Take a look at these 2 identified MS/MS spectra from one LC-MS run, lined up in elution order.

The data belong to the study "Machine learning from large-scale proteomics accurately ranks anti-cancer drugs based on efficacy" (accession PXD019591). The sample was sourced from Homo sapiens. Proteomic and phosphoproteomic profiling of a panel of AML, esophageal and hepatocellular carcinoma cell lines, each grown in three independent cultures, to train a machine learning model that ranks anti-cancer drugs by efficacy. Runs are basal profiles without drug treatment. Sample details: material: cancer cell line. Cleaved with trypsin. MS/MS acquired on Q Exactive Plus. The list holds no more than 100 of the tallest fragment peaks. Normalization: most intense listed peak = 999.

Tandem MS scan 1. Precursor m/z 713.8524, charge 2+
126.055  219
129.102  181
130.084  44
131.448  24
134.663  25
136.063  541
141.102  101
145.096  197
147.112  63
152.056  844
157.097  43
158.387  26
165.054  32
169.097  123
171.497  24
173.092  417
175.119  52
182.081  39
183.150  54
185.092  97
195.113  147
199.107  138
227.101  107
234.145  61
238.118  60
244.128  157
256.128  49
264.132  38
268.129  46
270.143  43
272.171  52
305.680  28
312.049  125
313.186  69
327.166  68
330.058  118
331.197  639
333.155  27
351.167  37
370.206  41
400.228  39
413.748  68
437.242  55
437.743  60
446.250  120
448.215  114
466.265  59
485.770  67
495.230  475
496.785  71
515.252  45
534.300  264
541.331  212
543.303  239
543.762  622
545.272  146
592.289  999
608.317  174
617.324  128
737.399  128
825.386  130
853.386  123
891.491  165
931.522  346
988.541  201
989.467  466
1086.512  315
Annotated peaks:
147.11  y1
234.15  y2
331.20  y3
541.33  y5
989.47  y9
495.23  y9^2+
1086.51  y10
543.76  y10^2+
592.29  y11^2+
173.09  b2
244.13  b3
129.10  y1-H2O
130.08  y1-NH3
313.19  y3-H2O
891.49  y9-H3PO4
446.25  y9-H3PO4^2+
988.54  y10-H3PO4
543.30  y11-H3PO4^2+
145.10  a2
141.10  int. AP-CO
157.10  int. PS-CO
169.10  int. AP
185.09  int. PS
195.11  int. PP
First choice: TAAPPPPSS[Phospho]PLPSK
Estimated confidence: 0.90
Alternatives: TAAPPPPS[Phospho]SPLPSK [0.10]
Localization is not certain.
Intensity explained: 56%
From protein: Ubiquitin-associated protein 2-like (UBAP2L, Q14157)
Neutral mass: 1425.690 Da
Order taken from the database: T1-A2, P6-S9, P10-L11

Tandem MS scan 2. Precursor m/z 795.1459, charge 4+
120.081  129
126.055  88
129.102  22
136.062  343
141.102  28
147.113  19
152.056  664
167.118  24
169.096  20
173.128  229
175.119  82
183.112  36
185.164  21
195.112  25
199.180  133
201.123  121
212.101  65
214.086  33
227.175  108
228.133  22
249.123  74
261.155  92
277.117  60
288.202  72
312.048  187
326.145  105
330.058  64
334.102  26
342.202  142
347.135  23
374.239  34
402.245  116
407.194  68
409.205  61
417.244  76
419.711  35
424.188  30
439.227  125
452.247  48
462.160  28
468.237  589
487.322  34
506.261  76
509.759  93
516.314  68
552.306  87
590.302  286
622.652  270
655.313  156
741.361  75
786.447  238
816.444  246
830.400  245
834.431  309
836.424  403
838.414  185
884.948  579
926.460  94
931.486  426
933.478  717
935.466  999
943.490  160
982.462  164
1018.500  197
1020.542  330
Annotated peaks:
175.12  y1
402.25  y3
741.36  y6
838.41  y7
419.71  y7^2+
935.47  y8
468.24  y8^2+
982.46  y17^2+
655.31  y17^3+
227.18  b2
342.20  b3
830.40  b7
943.49  b8
1018.50  y9-H3PO4
509.76  y9-H3PO4^2+
836.42  y15-H3PO4^2+
884.95  y16-H3PO4^2+
933.48  y17-H3PO4^2+
926.46  b8-NH3
199.18  a2
141.10  int. AP-CO
167.12  int. PP-CO
169.10  int. AP
173.13  int. LS-CO
183.11  int. LS-H2O
195.11  int. PP
201.12  int. LS
212.10  int. PN
228.13  int. NL
326.15  int. PNN
407.19  int. PPPD
409.21  int. PPDV
439.23  int. PNNL
506.26  int. PPPDV
First choice: LLDYPNNLLSAPPPDVTQLT[Phospho]PPSHDLNR
Estimated confidence: 0.90
Intensity explained: 59%
From protein: Ankyrin repeat domain-containing protein 17 (ANKRD17, O75179)
Neutral mass: 3176.554 Da
Order taken from the database: Y4-N7, L9-A11, P12-T20, S23-D25, L26-N27